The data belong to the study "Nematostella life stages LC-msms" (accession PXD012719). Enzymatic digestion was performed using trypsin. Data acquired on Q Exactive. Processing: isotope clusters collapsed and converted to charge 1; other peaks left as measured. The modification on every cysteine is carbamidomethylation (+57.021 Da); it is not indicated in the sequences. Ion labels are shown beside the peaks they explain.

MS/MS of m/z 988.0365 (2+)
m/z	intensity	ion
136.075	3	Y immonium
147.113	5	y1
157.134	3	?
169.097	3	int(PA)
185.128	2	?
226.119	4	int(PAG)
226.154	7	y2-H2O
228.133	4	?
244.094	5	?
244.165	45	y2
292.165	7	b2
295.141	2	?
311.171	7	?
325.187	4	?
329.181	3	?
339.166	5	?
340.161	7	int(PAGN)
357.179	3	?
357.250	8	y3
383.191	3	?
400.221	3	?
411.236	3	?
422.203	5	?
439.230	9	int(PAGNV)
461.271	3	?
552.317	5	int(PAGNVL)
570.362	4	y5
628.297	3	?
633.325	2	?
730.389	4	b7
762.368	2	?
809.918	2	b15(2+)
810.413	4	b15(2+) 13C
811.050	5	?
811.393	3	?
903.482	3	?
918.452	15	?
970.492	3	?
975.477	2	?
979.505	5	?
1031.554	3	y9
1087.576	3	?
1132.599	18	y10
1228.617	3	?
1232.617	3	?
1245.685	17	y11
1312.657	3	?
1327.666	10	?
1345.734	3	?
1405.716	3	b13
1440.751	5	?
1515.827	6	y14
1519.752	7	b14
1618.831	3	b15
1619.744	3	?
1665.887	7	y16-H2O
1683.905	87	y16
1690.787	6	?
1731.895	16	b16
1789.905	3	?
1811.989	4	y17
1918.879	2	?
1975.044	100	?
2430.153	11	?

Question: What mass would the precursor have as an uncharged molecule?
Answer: That works out to 1974.058 Da: (m/z − 1.00728) × 2.

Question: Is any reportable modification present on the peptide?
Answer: No modifications to list.

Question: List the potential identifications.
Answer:
#1 YKPAGNVLTQFADNVLPK (confidence 0.98)

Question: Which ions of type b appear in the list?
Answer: b2, b7, b13, b14, b15 and b16.

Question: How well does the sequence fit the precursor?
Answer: By calculation the m/z is 988.0360, which means an error of +0.5 ppm.